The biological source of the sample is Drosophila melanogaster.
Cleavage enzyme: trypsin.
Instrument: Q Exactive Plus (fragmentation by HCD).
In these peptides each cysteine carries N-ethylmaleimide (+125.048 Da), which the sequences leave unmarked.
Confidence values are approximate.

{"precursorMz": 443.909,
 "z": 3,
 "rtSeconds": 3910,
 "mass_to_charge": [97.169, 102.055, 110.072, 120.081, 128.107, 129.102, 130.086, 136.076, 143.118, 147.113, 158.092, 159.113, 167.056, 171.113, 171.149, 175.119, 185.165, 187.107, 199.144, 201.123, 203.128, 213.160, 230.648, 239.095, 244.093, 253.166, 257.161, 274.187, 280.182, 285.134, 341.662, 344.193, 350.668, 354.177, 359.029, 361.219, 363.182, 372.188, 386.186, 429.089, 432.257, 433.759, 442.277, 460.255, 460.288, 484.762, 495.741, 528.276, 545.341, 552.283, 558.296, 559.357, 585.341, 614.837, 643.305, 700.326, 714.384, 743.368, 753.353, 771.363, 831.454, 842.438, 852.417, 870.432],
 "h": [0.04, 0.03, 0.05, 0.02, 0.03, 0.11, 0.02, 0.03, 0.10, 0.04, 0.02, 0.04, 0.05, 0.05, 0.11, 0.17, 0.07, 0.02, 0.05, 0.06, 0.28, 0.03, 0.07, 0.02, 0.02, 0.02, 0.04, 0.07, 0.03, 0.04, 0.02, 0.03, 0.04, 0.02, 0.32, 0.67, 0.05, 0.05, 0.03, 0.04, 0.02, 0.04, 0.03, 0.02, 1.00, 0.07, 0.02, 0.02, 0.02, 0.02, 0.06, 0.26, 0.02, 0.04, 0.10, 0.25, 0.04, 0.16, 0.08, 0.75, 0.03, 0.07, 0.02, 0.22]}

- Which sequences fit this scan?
  LREEDGAVVSVR (confidence 99%)

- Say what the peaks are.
  y4 at 460.288, b7 at 771.363, y3 at 361.219, y5 at 559.357, b6 at 700.326, b8 at 870.432, y1 at 175.119, a7 at 743.368, int. VV-CO at 171.149, b5 at 643.305, int. AV-CO at 143.118, b7-H2O at 753.353, y2 at 274.187, a8 at 842.438, y4++ at 230.648, int. VV at 199.144, int. AV at 171.113, int. VS-CO at 159.113, b6++ at 350.668, y2-NH3 at 257.161, y5++ at 280.182, b7++ at 386.186, y3-NH3 at 344.193, y4-H2O at 442.277, imm. E at 102.055, b8-H2O at 852.417, b2-NH3 at 253.166, y1-NH3 at 158.092, int. VS at 187.107, int. DGA at 244.093, b4 at 528.276, b6-H2O++ at 341.662